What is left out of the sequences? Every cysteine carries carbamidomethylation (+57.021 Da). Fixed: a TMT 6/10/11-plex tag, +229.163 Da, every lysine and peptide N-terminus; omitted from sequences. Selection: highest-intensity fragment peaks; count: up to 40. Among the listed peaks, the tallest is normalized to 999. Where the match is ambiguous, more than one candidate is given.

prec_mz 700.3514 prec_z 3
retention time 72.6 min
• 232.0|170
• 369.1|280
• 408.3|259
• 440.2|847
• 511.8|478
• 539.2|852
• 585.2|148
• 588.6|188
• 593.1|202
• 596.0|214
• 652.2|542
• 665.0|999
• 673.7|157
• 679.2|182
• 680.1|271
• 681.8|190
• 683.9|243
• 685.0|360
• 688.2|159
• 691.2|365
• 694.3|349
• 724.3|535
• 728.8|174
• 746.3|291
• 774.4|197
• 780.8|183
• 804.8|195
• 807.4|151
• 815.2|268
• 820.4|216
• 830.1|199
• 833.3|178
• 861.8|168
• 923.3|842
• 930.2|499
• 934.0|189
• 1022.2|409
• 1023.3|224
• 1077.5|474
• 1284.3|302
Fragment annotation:
232.0 → y2
369.1 → y3
408.3 → y7^2
440.2 → y4
511.8 → b8^2
539.2 → y5
585.2 → b9^2
588.6 → y10^2
593.1 → b3
652.2 → y6
680.1 → b4
681.8 → y12^2
694.3 → precursor-H2O^3
724.3 → b11^2
815.2 → y7
830.1 → b13^2
861.8 → y16-H2O^2
923.3 → b7
930.2 → y8
1022.2 → b8
1023.3 → b8 isotope
1077.5 → y9
1284.3 → b10
First choice: EYASGGEVFDYLVAHGR
Conf.: 0.99
Chemical formula: C92[13C]4H140N23[15N]O29; Precursor mass error: +0.1 ppm; Bonds covered: 12 of 16; Observed mass: 2098.032 Da; Order not fixed by the main ion series: E1-A3, G6-E7, G16-R17

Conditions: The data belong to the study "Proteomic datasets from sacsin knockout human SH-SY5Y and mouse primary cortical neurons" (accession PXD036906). This one is from Mus musculus. Proteins were digested with trypsin. Fragmentation used: CID. Fragment m/z values are accurate only to about 0.5.